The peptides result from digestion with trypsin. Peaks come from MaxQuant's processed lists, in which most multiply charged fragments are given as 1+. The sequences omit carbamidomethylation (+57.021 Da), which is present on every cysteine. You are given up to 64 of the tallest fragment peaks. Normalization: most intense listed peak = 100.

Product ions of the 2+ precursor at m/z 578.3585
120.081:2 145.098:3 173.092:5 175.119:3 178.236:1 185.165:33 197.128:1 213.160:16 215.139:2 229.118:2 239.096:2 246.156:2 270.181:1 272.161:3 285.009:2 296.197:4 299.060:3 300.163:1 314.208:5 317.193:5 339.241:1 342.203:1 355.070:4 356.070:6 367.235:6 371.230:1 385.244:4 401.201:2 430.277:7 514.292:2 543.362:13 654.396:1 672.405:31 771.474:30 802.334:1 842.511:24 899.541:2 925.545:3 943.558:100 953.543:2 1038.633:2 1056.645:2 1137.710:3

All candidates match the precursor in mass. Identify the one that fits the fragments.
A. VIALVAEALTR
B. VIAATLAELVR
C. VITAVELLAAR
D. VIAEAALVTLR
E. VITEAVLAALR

Select C (VITAVELLAAR). How many b and y ions does each candidate match? 4 for A, 4 for B, 13 for C, 4 for D and 9 for E.

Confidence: firm
Annotation:
943.558	y9
185.165	a2
672.405	y6
771.474	y7
842.511	y8
213.160	b2
543.362	y5
430.277	y4
367.235	b4-H2O
314.208	b3
317.193	y3
173.092	int(TA)
296.197	b3-H2O
385.244	b4
175.119	y1
925.545	y9-H2O
145.098	int(TA-CO)
272.161	int(TAV)
1056.645	y10
1038.633	y10-H2O
246.156	y2
229.118	int(VE)
215.139	int(IT)
401.201	int(TAVE)
654.396	y6-H2O
342.203	int(VEL)
197.128	int(IT-H2O)